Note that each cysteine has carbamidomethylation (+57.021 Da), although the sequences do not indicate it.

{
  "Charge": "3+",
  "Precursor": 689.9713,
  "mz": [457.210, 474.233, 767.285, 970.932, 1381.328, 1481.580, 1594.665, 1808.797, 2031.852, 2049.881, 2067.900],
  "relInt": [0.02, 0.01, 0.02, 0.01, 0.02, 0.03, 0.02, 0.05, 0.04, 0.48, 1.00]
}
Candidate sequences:
- QMK(hib)IIHEDGYSEDECK (0.40)
Peak annotations:
- 457.210: b3-17
- 474.233: b3
- 767.285: y6
- 1481.580: y12
- 1594.665: y13
- 1808.797: y14
- 2067.900: precursor

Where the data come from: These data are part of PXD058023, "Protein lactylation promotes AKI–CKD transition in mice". organism=Mus musculus. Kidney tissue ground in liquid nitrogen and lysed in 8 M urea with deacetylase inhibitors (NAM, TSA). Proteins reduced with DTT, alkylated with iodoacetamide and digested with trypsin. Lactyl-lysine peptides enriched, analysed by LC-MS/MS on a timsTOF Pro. The sample: material: kidney. Peptides were produced with trypsin as the protease. Spectra were acquired on timsTOF Pro. Fragment m/z values are singly charged equivalents where a charge could be assigned, and as recorded otherwise.